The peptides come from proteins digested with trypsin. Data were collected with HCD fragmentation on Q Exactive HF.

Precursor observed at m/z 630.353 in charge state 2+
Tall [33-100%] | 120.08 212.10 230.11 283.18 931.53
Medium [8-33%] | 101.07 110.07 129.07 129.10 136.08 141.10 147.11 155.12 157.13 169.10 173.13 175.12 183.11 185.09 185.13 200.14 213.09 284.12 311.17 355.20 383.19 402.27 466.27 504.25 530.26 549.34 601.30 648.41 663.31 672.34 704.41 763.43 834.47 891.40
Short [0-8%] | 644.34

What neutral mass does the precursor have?
M = (m/z − 1.00728) × 2 = 1258.691 Da.

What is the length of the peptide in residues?
13 residues long.

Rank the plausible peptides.
GATVPADVFAAIK
Match confidence: very high

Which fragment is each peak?
a2: 101.07
immonium F: 120.08
b2: 129.07
y1-H2O: 129.10
internal-PA-CO: 141.10
y1: 147.11
internal-AI-CO: 157.13
internal-PA: 169.10
internal-AI: 185.13
b3-H2O: 212.10
b3: 230.11
internal-PAD: 284.12
b4-H2O: 311.17
internal-VPAD: 383.19
y4: 402.27
y9^2+: 466.27
internal-PADVF: 530.26
y5: 549.34
internal-PADVFA: 601.30
y6: 648.41
y7: 763.43
y8: 834.47
y9: 931.53

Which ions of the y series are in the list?
y1, y4, y5, y6, y7, y8 and y9.

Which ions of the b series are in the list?
b2 and b3.

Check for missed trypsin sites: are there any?
No missed sites.

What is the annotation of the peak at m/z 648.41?
m/z: 648.41 | Ion: y6 | Description: the last 6 residues (VFAAIK), charge 1+